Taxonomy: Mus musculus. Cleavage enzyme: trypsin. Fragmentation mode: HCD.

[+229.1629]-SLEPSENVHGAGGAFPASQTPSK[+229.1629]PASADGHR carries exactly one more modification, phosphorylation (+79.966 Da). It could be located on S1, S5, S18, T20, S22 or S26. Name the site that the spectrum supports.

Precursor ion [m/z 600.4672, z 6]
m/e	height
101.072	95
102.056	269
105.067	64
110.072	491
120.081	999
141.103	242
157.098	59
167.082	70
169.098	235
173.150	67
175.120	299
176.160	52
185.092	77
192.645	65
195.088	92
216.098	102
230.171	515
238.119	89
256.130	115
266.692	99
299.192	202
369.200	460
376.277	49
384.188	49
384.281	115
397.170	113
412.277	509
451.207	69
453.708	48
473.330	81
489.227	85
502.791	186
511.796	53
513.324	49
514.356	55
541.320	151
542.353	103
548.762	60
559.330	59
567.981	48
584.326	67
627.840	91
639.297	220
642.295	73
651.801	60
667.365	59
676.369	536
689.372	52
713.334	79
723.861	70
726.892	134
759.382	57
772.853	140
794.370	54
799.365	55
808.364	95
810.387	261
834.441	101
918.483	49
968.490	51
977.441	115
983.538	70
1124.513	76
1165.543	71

The site that agrees with b1 at 397.170 and b3 at 639.297 is S1 and not S5. Ion evidence (b1 at 397.170, b3 at 639.297 and b13(2+) at 772.853) fits S1, not S18. Looking at b3 at 639.297, y12(2+) at 726.892 and b13(2+) at 772.853, the match is with S1, not with T20. Site = S1; peptide = [+229.1629]-S[+79.9663]LEPSENVHGAGGAFPASQTPSK[+229.1629]PASADGHR.

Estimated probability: 99%
Annotation:
imm(Q) 101.072
imm(E) 102.056
imm(H) 110.072
imm(F) 120.081
PA-CO internal 141.103
PS-CO internal 157.098
PS-H2O internal 167.082
PA internal 169.098
y1 175.120
PS internal 185.092
HG internal 195.088
SQ internal 216.098
tag ion 230.171
PAS-H2O internal 238.119
PAS internal 256.130
y3 369.200
PASQ internal 384.188
b1 397.170
b2-H3PO4 412.277
b3-H3PO4 541.320
PSK[+229.1629] internal 542.353
y9(2+) 584.326
y10(2+) 627.840
b3 639.297
y6 642.295
b9(2+) 651.801
y11-H2O(2+) 667.365
y11(2+) 676.369
y7 713.334
b13-H3PO4(2+) 723.861
y12(2+) 726.892
b14-H3PO4(2+) 759.382
b13(2+) 772.853
b14-H2O(2+) 799.365
b14(2+) 808.364
y8 810.387
y14(2+) 834.441
y16(2+) 918.483
b7-H3PO4 968.490
b8 1165.543